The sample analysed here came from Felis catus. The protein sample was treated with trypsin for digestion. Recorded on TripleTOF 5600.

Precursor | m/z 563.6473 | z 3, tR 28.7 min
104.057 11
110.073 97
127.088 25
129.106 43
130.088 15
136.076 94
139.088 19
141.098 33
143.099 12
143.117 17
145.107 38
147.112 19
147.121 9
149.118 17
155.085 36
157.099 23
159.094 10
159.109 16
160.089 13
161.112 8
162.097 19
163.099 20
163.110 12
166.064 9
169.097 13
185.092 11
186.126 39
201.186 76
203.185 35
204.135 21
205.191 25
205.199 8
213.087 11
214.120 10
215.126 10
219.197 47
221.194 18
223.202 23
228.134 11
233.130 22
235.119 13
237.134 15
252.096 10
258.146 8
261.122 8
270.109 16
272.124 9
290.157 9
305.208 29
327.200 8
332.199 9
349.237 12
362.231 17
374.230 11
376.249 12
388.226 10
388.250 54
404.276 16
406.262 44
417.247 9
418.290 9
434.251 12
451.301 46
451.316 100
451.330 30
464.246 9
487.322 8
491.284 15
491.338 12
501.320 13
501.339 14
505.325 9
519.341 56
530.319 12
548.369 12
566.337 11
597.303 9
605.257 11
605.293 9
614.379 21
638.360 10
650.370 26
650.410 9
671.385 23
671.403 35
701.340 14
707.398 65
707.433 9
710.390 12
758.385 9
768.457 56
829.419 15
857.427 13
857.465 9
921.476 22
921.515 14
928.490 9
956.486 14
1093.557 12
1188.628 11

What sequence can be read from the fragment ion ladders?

The precursor, m/z 563.6473 with charge state 3+, has neutral mass 1687.920 Da.

y series, read from the C-terminus, starting from water plus a proton (19.018):
y1 451.316: +432.298 = K(+304.21)
y2 614.379: +163.063 = Y
y3 671.403: +57.024 = G
y4 768.457: +97.054 = P
The gap from the last y ion to the whole peptide (MH+) is 920.47, which corresponds to residues not identified by this step

The b series goes from the N-terminus, and its starting value is a proton (1.007):
b1 406.262: +405.255 = T with the terminal +304.21
b2 519.341: +113.079 = L/I
b4 707.398: +188.057 = a gap that may be G + M (this step gives no order)

b 707.398 plus y 768.457 differs from the neutral mass plus two protons by 214.08 = a gap that may be D + V (this step gives no order)

What the steps support is [iTRAQ8plex]-TL<gap 188.057><gap 214.08>PGYK[iTRAQ8plex]; they leave the rest open. L = Leu or Ile.

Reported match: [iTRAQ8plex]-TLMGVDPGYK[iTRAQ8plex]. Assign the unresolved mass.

The gap of 188.057 is MG, calculated 188.062.
The gap of 214.08 is VD, calculated 214.095.
Total: 1687.943 Da calculated, 1687.920 Da from the precursor.

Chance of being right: 0.99
What each peak is:
451.32  y1
614.38  y2
671.40  y3
768.46  y4
406.26  b1
519.34  b2
707.40  b4
921.52  b6
501.34  b2-H2O
270.11  int DPG
272.12  int GVD
136.08  immonium Y